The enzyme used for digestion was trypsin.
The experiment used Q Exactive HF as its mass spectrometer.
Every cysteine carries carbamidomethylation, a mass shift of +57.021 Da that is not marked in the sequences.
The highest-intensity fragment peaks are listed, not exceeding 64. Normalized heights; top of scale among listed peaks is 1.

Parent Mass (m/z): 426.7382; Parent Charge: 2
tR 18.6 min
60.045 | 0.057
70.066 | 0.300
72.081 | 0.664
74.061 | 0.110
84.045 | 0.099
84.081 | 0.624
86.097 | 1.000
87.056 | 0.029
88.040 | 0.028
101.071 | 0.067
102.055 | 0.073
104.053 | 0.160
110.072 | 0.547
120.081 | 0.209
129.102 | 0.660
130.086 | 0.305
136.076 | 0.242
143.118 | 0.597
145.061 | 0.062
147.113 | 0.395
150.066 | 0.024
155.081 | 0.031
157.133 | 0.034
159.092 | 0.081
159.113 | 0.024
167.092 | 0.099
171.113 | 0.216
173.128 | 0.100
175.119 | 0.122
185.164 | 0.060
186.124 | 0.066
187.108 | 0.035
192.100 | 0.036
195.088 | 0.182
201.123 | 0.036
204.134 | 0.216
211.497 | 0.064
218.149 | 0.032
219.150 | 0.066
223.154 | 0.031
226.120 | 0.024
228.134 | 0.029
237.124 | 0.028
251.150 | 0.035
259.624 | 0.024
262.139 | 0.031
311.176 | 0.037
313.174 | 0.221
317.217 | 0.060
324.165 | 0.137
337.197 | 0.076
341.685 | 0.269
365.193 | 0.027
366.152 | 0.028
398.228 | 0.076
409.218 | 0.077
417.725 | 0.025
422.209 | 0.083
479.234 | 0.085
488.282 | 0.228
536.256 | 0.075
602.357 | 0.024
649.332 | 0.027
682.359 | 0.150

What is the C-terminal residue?
K, lysine.

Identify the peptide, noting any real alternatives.
GLGHGNLGK
P(correct): 99%

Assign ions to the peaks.
K-17 immonium = 84.081, L/I immonium = 86.097, N immonium = 87.056, H immonium = 110.072, y1-18 = 129.102, y1-17 = 130.086, a2 = 143.118, y1 = 147.113, internal GH-28 = 167.092, b2 = 171.113, y2-18 = 186.124, y2-17 = 187.108, internal GH = 195.088, y2 = 204.134, b3 = 228.134, b6-18^2+ = 259.624, y6^2+ = 313.174, y3 = 317.217, a4 = 337.197, y7^2+ = 341.685, b4 = 365.193, internal GHGN = 366.152, y8^2+ = 398.228, y5 = 488.282, b6 = 536.256, y7 = 682.359